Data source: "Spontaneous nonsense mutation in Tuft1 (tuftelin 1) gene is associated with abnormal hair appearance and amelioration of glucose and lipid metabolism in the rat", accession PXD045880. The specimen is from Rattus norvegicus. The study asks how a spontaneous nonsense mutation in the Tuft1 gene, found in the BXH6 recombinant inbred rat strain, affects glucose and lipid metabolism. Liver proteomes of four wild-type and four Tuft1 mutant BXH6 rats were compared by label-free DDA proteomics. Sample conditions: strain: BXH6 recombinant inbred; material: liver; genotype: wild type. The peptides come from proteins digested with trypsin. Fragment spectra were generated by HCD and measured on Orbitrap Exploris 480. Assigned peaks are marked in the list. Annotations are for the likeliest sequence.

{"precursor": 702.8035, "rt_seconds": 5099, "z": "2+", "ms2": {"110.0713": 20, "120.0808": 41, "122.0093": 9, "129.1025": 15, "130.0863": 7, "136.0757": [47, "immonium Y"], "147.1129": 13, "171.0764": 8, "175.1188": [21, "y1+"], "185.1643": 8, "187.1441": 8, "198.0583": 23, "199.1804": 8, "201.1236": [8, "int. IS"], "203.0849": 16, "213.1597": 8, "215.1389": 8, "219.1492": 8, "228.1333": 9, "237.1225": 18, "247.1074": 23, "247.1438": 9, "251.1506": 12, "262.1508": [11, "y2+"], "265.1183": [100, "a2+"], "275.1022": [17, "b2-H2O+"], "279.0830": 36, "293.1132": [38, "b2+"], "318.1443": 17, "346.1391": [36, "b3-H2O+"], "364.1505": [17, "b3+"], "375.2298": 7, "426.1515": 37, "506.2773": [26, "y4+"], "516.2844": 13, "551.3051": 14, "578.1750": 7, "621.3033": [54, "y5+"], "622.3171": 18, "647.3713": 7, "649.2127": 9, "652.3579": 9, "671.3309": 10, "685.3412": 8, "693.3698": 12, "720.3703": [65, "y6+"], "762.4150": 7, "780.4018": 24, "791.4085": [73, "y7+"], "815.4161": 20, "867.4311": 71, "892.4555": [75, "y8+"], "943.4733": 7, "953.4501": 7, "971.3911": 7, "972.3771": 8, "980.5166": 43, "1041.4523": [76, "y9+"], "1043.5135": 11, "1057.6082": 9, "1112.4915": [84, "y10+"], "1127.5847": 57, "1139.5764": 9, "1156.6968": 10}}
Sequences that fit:
1) EYAC[Methylthio]TAVDMISR	near certain
Chemical formula: C57H93N15O20S3
Monoisotopic mass: 1403.5883 Da
Precursor error: +2.9 ppm
Explained intensity: 49%
Bonds covered: 9 of 11
Protein's organism: Rattus norvegicus
Stretches of unproven order: E1-Y2, M9-I10
Likely co-fragmented peptide: M[Oxidation]MFLSSATAFQR (2+, m/z 703.33): 279.0830 = b2+ | 426.1515 = b3+ | 693.3698 = y6+ | 780.4018 = y7+ | 867.4311 = y8+ | 980.5166 = y9+ | 1127.5847 = y10+